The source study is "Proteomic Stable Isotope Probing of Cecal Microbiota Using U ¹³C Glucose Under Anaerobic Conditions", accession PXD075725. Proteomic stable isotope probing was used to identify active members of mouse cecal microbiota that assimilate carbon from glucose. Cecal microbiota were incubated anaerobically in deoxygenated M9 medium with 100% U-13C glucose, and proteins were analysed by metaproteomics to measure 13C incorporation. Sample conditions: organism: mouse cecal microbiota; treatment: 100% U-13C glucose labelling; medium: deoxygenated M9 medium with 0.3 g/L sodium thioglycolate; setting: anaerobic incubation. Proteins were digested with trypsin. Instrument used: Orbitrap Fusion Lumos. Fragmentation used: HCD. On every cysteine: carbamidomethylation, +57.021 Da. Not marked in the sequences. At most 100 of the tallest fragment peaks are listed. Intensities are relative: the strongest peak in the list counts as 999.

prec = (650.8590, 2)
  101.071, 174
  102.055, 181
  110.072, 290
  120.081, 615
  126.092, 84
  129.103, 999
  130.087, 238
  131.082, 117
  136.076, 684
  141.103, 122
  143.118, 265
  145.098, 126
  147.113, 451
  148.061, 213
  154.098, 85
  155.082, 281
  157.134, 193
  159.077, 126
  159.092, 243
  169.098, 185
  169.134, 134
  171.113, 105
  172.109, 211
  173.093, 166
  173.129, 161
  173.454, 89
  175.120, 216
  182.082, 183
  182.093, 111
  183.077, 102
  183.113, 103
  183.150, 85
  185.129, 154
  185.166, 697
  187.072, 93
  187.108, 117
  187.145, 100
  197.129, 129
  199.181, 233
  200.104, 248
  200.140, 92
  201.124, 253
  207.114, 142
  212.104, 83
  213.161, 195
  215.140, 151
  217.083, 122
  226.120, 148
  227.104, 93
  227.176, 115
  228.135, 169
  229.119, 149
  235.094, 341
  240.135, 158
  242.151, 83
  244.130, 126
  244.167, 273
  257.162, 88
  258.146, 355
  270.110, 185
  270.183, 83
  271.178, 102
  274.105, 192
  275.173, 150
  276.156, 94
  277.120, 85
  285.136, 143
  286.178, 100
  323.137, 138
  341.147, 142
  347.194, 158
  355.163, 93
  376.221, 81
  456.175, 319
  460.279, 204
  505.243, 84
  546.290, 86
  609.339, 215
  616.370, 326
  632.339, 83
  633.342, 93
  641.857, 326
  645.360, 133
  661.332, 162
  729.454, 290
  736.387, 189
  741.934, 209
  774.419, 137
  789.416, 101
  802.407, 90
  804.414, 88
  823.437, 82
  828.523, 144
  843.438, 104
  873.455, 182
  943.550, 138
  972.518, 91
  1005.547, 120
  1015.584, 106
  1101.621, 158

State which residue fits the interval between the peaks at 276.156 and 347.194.
Observed 71.038, residue mass 71.037, matched to alanine (A).

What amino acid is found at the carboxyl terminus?
Lysine, written K.

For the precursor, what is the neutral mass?
1299.703 Da, the result of (m/z minus 1.00728) times 2.

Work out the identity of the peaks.
ion	m/z
y1-H2O+	129.103
y1+	147.113
y2-H2O+	258.146
y6+	616.370
precursor-H2O++	641.857
b5-NH3+	456.175
y7+	729.454
b2+	200.104
y1-NH3+	130.087
a2+	172.109
y4+	460.279
int SAD	274.105
b3-NH3+	270.110
Imm-E	102.055
a1+	101.071
y3+	347.194
y11+	1101.621
y8+	828.523
b4-NH3+	341.147
y9+	943.550
b2-H2O+	182.093
b2-NH3+	183.077
y2+	276.156
int VLG	270.183
b9-H2O+	823.437

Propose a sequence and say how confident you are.
QASADVLGVLAEK
Conf.: 99%

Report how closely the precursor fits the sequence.
Theory gives m/z 650.8590; the error is then 0.0 ppm.

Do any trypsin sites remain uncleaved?
Zero missed sites.